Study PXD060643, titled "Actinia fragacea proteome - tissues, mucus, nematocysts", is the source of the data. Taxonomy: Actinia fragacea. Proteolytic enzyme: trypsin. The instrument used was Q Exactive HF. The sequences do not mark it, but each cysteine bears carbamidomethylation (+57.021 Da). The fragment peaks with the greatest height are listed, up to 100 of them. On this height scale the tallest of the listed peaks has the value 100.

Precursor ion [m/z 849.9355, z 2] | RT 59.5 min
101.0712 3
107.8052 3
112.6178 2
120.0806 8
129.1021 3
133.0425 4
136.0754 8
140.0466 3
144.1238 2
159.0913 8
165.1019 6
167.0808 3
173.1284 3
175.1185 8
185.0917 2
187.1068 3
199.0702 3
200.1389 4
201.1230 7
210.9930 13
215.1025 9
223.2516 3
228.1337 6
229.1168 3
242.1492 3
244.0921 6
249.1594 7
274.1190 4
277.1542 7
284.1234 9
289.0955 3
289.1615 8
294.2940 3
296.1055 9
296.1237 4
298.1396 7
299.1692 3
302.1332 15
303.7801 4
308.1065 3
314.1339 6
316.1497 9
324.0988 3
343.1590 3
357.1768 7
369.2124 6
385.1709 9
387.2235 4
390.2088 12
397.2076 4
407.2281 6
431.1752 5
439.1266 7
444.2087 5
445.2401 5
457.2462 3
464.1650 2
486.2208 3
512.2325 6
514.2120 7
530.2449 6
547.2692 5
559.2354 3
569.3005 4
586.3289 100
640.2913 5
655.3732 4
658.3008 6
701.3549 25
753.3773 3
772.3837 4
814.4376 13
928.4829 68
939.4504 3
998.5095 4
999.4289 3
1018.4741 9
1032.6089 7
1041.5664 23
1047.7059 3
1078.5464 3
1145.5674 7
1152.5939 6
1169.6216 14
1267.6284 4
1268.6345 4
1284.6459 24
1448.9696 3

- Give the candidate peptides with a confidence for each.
  VDSLDQINLDPVTNR, probability 99%

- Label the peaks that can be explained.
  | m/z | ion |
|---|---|
| 101.07 | imm. Q |
| 173.13 | int. SL-CO |
| 175.12 | y_1 |
| 187.11 | a_2 |
| 200.14 | int. IN-CO |
| 201.12 | int. SL |
| 215.10 | b_2 |
| 228.13 | int. IN |
| 229.12 | int. LD |
| 242.15 | int. QI |
| 244.09 | int. DQ |
| 284.12 | b_3-H2O |
| 289.16 | y_2 |
| 298.14 | int. DSL-H2O |
| 302.13 | b_3 |
| 316.15 | int. DSL |
| 343.16 | int. NLD |
| 357.18 | int. LDQ |
| 390.21 | y_3 |
| 397.21 | b_4-H2O |
| 431.18 | int. DSLD |
| 444.21 | int. SLDQ |
| 512.23 | b_5-H2O |
| 530.24 | b_5 |
| 569.30 | y_5-NH3 |
| 586.33 | y_5 |
| 640.29 | b_6-H2O |
| 658.30 | b_6 |
| 701.35 | y_6 |
| 753.38 | b_7-H2O |
| 814.44 | y_7 |
| 928.48 | y_8 |
| 998.51 | b_9 |
| 1041.57 | y_9 |
| 1152.59 | y_10-NH3 |
| 1169.62 | y_10 |
| 1267.63 | y_11-NH3 |
| 1268.63 | y_11-NH3 M+1 |
| 1284.65 | y_11 |

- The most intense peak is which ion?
  The ion at m/z 586.3289 is y_5, corresponding to the last 5 residues (PVTNR), charge 1+.

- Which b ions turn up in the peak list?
  b2, b3, b5, b6 and b9.